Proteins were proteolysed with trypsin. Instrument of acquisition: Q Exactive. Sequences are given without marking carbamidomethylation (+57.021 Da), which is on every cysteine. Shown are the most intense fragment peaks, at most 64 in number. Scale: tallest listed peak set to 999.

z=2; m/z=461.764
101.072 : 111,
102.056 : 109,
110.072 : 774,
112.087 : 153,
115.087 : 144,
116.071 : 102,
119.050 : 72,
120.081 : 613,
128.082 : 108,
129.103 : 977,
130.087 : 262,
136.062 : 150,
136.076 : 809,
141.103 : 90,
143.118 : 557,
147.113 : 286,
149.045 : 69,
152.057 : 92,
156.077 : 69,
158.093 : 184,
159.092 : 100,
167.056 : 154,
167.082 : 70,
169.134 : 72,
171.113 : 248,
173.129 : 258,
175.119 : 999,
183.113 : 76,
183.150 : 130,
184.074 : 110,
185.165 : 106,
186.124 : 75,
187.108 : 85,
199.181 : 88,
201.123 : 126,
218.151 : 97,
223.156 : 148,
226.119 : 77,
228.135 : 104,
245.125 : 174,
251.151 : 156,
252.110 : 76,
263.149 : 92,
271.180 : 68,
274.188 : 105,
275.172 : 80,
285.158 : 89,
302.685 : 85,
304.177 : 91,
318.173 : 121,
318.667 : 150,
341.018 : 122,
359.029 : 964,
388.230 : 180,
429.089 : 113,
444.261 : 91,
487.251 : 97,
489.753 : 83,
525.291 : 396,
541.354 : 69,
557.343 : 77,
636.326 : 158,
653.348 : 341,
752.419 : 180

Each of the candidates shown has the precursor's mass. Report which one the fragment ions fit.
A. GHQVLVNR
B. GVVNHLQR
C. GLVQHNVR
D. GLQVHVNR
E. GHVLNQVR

C, GLVQHNVR.

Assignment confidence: almost certain, 99%
Ion assignments:
ion	m/z
y1	175.119
immonium H	110.072
a2	143.118
y4	525.291
y5	653.348
b2	171.113
y1-NH3	158.093
y6	752.419
y3	388.230
y5-NH3	636.326
immonium R-NH3	112.087
y5-NH3^2	318.667
immonium Q	101.072
y2	274.188
y4^2	263.149